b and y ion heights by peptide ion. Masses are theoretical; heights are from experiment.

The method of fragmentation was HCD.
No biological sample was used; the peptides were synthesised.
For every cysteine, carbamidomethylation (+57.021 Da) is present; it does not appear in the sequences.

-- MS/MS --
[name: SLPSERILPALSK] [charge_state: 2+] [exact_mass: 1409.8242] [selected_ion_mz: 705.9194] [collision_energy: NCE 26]
| m/z | norm. int. | label |
| --- | --- | --- |
| 147.113 | 14 | y1 |
| 201.123 | 8 | b2 |
| 234.145 | 29 | y2 |
| 347.229 | 7 | y3 |
| 497.290 | 4 | b9²⁺ |
| 515.319 | 27 | y5 |
| 532.809 | 8 | b10²⁺ |
| 605.861 | 100 | y11²⁺ |
| 628.403 | 3 | y6 |
| 662.403 | 3 | y12²⁺ |
| 783.436 | 2 | b7 |
| 896.520 | 28 | b8 |
| 1064.610 | 18 | b10 |
| 1113.663 | 2 | y10 |
| 1177.694 | 27 | b11 |
| 1210.715 | 17 | y11 |
| 1264.726 | 10 | b12 |

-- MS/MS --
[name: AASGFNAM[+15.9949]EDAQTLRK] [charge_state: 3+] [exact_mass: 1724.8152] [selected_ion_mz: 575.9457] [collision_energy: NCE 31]
| m/z | norm. int. | label |
| --- | --- | --- |
| 143.081 | 51 | b2 |
| 147.113 | 9 | y1 |
| 230.114 | 11 | b3 |
| 303.214 | 11 | y2 |
| 358.724 | 3 | y6²⁺ |
| 416.298 | 9 | y3 |
| 480.759 | 7 | y8²⁺ |
| 517.346 | 24 | y4 |
| 554.277 | 25 | y9²⁺ |
| 589.795 | 35 | y10²⁺ |
| 645.404 | 17 | y5 |
| 646.817 | 67 | y11²⁺ |
| 716.441 | 41 | y6 |
| 720.351 | 25 | y12²⁺ |
| 748.862 | 40 | y13²⁺ |
| 792.378 | 100 | y14²⁺ |
| 827.896 | 9 | y15²⁺ |
| 831.468 | 22 | y7 |
| 960.511 | 26 | y8 |
| 1107.546 | 19 | y9 |
| 1178.583 | 9 | y10 |
| 1292.626 | 9 | y11 |

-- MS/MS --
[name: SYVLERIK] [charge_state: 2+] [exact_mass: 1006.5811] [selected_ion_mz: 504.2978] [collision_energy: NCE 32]
| m/z | norm. int. | label |
| --- | --- | --- |
| 147.113 | 5 | y1 |
| 251.103 | 80 | b2 |
| 260.197 | 2 | y2 |
| 329.716 | 4 | y5²⁺ |
| 350.171 | 18 | b3 |
| 379.250 | 26 | y6²⁺ |
| 416.298 | 12 | y3 |
| 460.782 | 10 | y7²⁺ |
| 545.341 | 36 | y4 |
| 658.425 | 100 | y5 |
| 748.399 | 5 | b6 |
| 757.493 | 90 | y6 |
| 861.483 | 2 | b7 |
| 920.556 | 1 | y7 |

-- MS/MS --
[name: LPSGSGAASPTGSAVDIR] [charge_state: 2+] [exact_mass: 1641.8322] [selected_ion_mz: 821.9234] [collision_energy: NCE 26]
| m/z | norm. int. | label |
| --- | --- | --- |
| 175.119 | 7 | y1 |
| 211.144 | 11 | b2 |
| 288.203 | 78 | y2 |
| 298.176 | 6 | b3 |
| 355.198 | 6 | b4 |
| 403.230 | 8 | y3 |
| 442.230 | 10 | b5 |
| 499.251 | 5 | b6 |
| 502.298 | 3 | y4 |
| 570.288 | 20 | b7 |
| 573.336 | 4 | y5 |
| 601.312 | 1 | y13²⁺ |
| 641.325 | 30 | b8 |
| 660.367 | 3 | y6 |
| 673.339 | 3 | y15²⁺ |
| 716.855 | 6 | y16²⁺ |
| 717.389 | 11 | y7 |
| 728.357 | 25 | b9 |
| 765.381 | 100 | y17²⁺ |
| 818.437 | 5 | y8 |
| 825.410 | 2 | b10 |
| 915.489 | 93 | y9 |
| 926.458 | 3 | b11 |
| 983.479 | 1 | b12 |
| 1002.521 | 63 | y10 |
| 1070.511 | 1 | b13 |
| 1073.559 | 45 | y11 |
| 1141.548 | 3 | b14 |
| 1144.596 | 13 | y12 |
| 1201.617 | 24 | y13 |
| 1240.617 | 5 | b15 |
| 1288.649 | 9 | y14 |
| 1345.671 | 12 | y15 |
| 1355.644 | 30 | b16 |
| 1432.703 | 25 | y16 |
| 1468.728 | 2 | b17 |

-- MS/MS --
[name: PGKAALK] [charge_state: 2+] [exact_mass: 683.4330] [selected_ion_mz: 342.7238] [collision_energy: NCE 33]
| m/z | norm. int. | label |
| --- | --- | --- |
| 147.113 | 100 | y1 |
| 155.081 | 24 | b2 |
| 213.129 | 4 | b5²⁺ |
| 260.197 | 24 | y2 |
| 283.176 | 35 | b3 |
| 331.234 | 25 | y3 |
| 354.214 | 33 | b4 |
| 402.271 | 42 | y4 |
| 425.251 | 31 | b5 |
| 530.366 | 18 | y5 |
| 538.335 | 14 | b6 |
| 587.388 | 99 | y6 |

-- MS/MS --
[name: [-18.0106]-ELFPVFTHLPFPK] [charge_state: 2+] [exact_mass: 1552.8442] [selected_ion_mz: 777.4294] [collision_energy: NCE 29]
| m/z | norm. int. | label |
| --- | --- | --- |
| 147.113 | 3 | y1 |
| 244.166 | 52 | y2 |
| 372.192 | 5 | b3 |
| 391.234 | 4 | y3 |
| 469.245 | 10 | b4 |
| 488.287 | 32 | y4 |
| 493.777 | 8 | y8²⁺ |
| 543.311 | 3 | y9²⁺ |
| 568.313 | 12 | b5 |
| 582.316 | 3 | b10²⁺ |
| 591.837 | 100 | y10²⁺ |
| 601.371 | 10 | y5 |
| 665.371 | 14 | y11²⁺ |
| 715.381 | 2 | b6 |
| 738.430 | 9 | y6 |
| 816.429 | 1 | b7 |
| 839.477 | 17 | y7 |
| 953.488 | 6 | b8 |
| 986.546 | 29 | y8 |
| 1066.572 | 11 | b9 |
| 1085.614 | 7 | y9 |
| 1182.667 | 18 | y10 |
| 1310.693 | 11 | b11 |

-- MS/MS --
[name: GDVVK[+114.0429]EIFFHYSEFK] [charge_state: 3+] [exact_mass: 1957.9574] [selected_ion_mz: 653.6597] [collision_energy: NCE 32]
| m/z | norm. int. | label |
| --- | --- | --- |
| 147.113 | 44 | y1 |
| 173.056 | 15 | b2 |
| 272.124 | 63 | b3 |
| 294.181 | 65 | y2 |
| 371.193 | 13 | b4 |
| 405.693 | 26 | y6²⁺ |
| 510.256 | 26 | y4 |
| 673.319 | 47 | y5 |
| 673.824 | 16 | y10²⁺ |
| 794.893 | 100 | y11²⁺ |
| 810.378 | 39 | y6 |
| 844.428 | 46 | y12²⁺ |
| 957.446 | 19 | y7 |
| 1104.515 | 46 | y8 |
| 1217.599 | 26 | y9 |
| 1346.642 | 18 | y10 |

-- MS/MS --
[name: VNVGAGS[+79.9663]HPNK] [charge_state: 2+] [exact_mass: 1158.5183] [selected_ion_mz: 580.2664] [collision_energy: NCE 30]
| m/z | norm. int. | label |
| --- | --- | --- |
| 214.119 | 100 | b2 |
| 313.187 | 12 | b3 |
| 358.208 | 21 | y3 |
| 424.177 | 6 | y8²⁺ |
| 473.711 | 15 | y9²⁺ |
| 530.732 | 16 | y10²⁺ |
| 719.287 | 5 | y6 |
| 790.324 | 9 | y7 |
| 847.346 | 58 | y8 |
| 946.414 | 19 | y9 |

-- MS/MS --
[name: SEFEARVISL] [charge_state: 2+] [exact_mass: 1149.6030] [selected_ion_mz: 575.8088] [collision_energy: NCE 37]
| m/z | norm. int. | label |
| --- | --- | --- |
| 132.102 | 29 | y1 |
| 217.082 | 62 | b2 |
| 219.134 | 45 | y2 |
| 332.218 | 1 | y3 |
| 360.669 | 4 | b6²⁺ |
| 364.150 | 6 | b3 |
| 493.193 | 2 | b4 |
| 587.388 | 8 | y5 |
| 658.425 | 65 | y6 |
| 720.331 | 44 | b6 |
| 787.467 | 59 | y7 |
| 819.400 | 28 | b7 |
| 932.484 | 11 | b8 |
| 934.536 | 100 | y8 |
| 1019.516 | 3 | b9 |
| 1063.578 | 2 | y9 |

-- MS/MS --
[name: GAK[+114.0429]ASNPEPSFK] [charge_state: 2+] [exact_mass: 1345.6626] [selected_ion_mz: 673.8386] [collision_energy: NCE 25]
| m/z | norm. int. | label |
| --- | --- | --- |
| 147.113 | 9 | y1 |
| 294.181 | 5 | y2 |
| 371.204 | 73 | b3 |
| 381.213 | 3 | y3 |
| 442.241 | 38 | b4 |
| 478.266 | 61 | y4 |
| 529.273 | 11 | b5 |
| 607.309 | 4 | y5 |
| 609.809 | 77 | y10²⁺ |
| 643.316 | 23 | b6 |
| 645.328 | 20 | y11²⁺ |
| 704.361 | 72 | y6 |
| 740.369 | 1 | b7 |
| 818.404 | 24 | y7 |
| 869.411 | 24 | b8 |
| 905.436 | 75 | y8 |
| 966.464 | 2 | b9 |
| 976.473 | 100 | y9 |
| 1053.496 | 3 | b10 |
| 1200.564 | 6 | b11 |
| 1218.611 | 3 | y10 |

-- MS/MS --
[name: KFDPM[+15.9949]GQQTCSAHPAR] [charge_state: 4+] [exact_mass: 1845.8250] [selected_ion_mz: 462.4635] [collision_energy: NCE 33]
| m/z | norm. int. | label |
| --- | --- | --- |
| 172.108 | 3 | y3²⁺ |
| 175.119 | 26 | y1 |
| 240.638 | 8 | y4²⁺ |
| 246.156 | 5 | y2 |
| 276.156 | 4 | y5²⁺ |
| 318.147 | 10 | b5²⁺ |
| 319.672 | 9 | y6²⁺ |
| 343.209 | 100 | y3 |
| 346.657 | 4 | b6²⁺ |
| 391.198 | 49 | b3 |
| 399.687 | 17 | y7²⁺ |
| 410.687 | 2 | b7²⁺ |
| 450.211 | 25 | y8²⁺ |
| 453.868 | 1 | y12³⁺ |
| 474.716 | 2 | b8²⁺ |
| 480.268 | 28 | y4 |
| 486.219 | 8 | y13³⁺ |
| 488.250 | 38 | b4 |
| 514.241 | 8 | y9²⁺ |
| 551.305 | 16 | y5 |
| 606.781 | 7 | y11²⁺ |
| 635.286 | 14 | b5 |
| 638.337 | 30 | y6 |
| 692.307 | 8 | b6 |
| 798.368 | 17 | y7 |
| 820.366 | 3 | b7 |
| 899.415 | 10 | y8 |
| 1027.474 | 4 | y9 |

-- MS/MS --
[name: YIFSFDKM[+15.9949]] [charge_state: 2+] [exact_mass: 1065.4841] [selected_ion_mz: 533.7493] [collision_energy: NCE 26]
| m/z | norm. int. | label |
| --- | --- | --- |
| 166.053 | 3 | y1 |
| 277.155 | 42 | b2 |
| 294.148 | 5 | y2 |
| 395.676 | 7 | y6²⁺ |
| 409.175 | 5 | y3 |
| 424.223 | 4 | b3 |
| 452.218 | 1 | y7²⁺ |
| 511.255 | 1 | b4 |
| 556.244 | 9 | y4 |
| 643.276 | 24 | y5 |
| 773.350 | 2 | b6 |
| 790.344 | 100 | y6 |
| 903.428 | 4 | y7 |